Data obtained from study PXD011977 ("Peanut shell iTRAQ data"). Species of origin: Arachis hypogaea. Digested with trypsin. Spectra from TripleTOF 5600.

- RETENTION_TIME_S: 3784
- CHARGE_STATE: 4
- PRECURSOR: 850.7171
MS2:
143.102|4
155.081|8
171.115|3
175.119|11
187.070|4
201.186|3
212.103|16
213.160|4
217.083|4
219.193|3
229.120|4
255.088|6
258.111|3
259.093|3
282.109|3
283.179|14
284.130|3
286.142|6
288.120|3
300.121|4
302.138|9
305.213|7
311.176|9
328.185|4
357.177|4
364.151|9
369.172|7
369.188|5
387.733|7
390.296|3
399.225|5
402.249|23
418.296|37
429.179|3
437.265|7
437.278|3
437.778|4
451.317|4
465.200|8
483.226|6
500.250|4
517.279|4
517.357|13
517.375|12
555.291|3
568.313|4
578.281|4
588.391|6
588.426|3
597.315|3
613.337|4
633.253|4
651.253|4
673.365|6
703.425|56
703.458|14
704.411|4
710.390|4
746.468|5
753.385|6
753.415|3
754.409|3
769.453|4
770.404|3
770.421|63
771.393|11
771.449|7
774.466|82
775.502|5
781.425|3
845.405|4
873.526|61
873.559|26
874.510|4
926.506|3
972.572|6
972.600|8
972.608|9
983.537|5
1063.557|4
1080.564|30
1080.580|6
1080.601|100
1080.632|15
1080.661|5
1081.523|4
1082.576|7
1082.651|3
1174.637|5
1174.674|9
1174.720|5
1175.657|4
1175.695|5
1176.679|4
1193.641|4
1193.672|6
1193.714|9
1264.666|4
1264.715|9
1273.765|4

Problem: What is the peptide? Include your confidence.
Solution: [iTRAQ8plex]-IVADAVVSDVADTTFDLVALPGGVPGVDNLR
Confidence: very strong
Could also be: none close

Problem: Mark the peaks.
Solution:
155.08  internal PG
175.12  y1
187.07  internal AD
212.10  internal PGG
213.16  internal LV
217.08  internal DT
229.12  internal DL
258.11  internal ADA
286.14  internal VAD
288.12  internal ADT
305.21  tag ion
328.19  y6-H2O++
357.18  internal VADA
364.15  internal TFD
390.30  a1
399.23  internal DLVA
402.25  y3
418.30  b1
465.20  internal DTTF
500.25  y4-NH3
517.28  y4
517.36  b2
588.39  b3
673.37  y6
703.43  b4
746.47  a5
753.39  y7-NH3
770.42  y7
774.47  b5
873.53  b6
926.51  y9
972.60  b7
983.54  y10
1063.56  y11-NH3
1080.58  y11
1174.67  b9
1175.66  y12-H2O
1193.67  y12
1264.72  y13

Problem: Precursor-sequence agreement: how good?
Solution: Referenced to the computed m/z of 850.7133, the error is +4.5 ppm.

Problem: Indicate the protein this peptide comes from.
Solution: DJ-1/PfpI domain-containing protein (Ahy_A07g037274, A0A445CI93), residues 92 to 122 (other genes whose proteins hold it: 1).

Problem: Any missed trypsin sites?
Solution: Missed sites: 0.

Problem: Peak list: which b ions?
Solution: b1, b2, b3, b4, b5, b6, b7 and b9.